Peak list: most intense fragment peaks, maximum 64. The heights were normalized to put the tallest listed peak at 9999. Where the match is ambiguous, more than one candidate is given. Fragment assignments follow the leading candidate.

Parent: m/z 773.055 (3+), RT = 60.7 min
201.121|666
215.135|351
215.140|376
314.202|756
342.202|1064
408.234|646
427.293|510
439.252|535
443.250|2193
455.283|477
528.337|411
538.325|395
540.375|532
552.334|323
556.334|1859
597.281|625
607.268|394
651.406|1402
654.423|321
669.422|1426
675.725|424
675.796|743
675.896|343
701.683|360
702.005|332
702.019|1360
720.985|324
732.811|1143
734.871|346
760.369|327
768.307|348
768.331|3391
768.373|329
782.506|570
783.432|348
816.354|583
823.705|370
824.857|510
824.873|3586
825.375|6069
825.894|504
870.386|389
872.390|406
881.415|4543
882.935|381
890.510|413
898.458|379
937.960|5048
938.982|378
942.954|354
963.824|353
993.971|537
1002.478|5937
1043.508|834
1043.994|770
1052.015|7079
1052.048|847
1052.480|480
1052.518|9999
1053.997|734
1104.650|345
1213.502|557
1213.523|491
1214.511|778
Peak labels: 597.281 [y4], 870.386 [y6 +C[+57.0215]L], 1213.523 [y9 +PMD], 607.268 [y9^2], 675.796 [y10^2 +H], 732.811 [y11^2 +N], 768.331 [y12^2 +A], 824.873 [y13^2 +I], 881.415 [y14^2 +L], 937.960 [y15^2 +L], 1002.478 [y16^2 +E], 1052.015 [y17^2 +V], 701.683 [y17^3], 215.140 [b2 +TI], 314.202 [b3 +V], 443.250 [b4 +E], 556.334 [b5 +L], 669.422 [b6 +L], 782.506 [b7 +I], 1104.650 [b10 +ANH], 816.354 [y13-17^2], 993.971 [y16-17^2], 1043.508 [y17-17^2], 538.325 [b5-18], 651.406 [b6-18], 528.337 [a5], 342.202 [int(IVE)], 455.283 [int(IVEL)], 825.375 [y13^2+i], 1052.518 [y17^2+i]
Peptide: TIVELLIANHPMDC[+57.0215]LYC[+57.0215]VR
Reliability: very high, 99%
PTMs: carbamidomethylation on C14 and carbamidomethylation on C17
Formula: C101H165N27O29S3
Calculated mass: 2316.1429 Da
Cleavages seen: 11 of 18
Observed mass: 2316.143 Da

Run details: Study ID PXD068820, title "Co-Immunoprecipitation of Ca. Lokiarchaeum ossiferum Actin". Derived from Candidatus Lokiarchaeum ossiferum. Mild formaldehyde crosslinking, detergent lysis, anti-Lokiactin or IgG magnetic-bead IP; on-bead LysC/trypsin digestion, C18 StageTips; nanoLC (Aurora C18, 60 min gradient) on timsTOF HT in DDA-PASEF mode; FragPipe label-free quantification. Conditions of this sample: material: formaldehyde-crosslinked cell lysate; treatment: IgG beads (control); extract: immunoprecipitation, on-bead digest. Proteolysis: trypsin. Data acquired on timsTOF HT.